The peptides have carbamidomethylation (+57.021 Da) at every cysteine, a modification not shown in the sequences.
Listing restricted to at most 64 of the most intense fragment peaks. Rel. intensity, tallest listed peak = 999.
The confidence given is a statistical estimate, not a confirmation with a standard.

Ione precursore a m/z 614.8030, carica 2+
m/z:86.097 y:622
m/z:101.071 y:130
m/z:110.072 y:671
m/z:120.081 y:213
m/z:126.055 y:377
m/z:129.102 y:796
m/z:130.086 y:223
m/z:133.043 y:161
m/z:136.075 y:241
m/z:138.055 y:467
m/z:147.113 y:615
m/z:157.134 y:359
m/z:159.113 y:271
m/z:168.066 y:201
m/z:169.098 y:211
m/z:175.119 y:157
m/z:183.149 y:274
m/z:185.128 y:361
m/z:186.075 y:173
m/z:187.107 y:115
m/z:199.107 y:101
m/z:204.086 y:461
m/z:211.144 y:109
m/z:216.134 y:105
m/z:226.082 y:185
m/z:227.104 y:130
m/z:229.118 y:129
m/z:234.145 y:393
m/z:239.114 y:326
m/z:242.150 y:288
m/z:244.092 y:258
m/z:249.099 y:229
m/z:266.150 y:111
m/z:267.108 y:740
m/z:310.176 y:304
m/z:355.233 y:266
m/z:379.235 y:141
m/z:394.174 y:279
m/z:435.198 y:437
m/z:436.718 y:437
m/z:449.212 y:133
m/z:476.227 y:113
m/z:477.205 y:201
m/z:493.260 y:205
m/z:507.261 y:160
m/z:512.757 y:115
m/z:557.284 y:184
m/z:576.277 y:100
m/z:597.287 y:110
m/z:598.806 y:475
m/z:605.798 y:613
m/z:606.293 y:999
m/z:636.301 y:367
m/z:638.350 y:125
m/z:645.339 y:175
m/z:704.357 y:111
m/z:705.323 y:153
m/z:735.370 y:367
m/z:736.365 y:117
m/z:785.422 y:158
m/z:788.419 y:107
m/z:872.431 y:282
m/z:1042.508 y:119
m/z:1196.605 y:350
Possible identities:
* QDIHVEICSK 99%
Monoisotopic mass: 1227.5918 Da | Error: -0.3 ppm | Bond coverage: 8 of 9 | Measured neutral mass: 1227.591 Da
Peaks accounted for: 86.097 is immonium L/I | 101.071 is a1 | 110.072 is immonium H | 129.102 is y1-18 | 130.086 is y1-17 | 133.043 is immonium C(cam) | 147.113 is y1 | 216.134 is y2-18 | 226.082 is b2-18 | 229.118 is int(DI) | 234.145 is y2 | 244.092 is b2 | 394.174 is y3 | 436.718 is y7^2 | 476.227 is b4-18 | 477.205 is b4-17 | 493.260 is y8^2 | 507.261 is y4 | 576.277 is b5-17 | 605.798 is parent-18^2 | 606.293 is parent-17^2 | 636.301 is y5 | 705.323 is b6-17 | 735.370 is y6 | 872.431 is y7

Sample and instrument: enzyme=trypsin.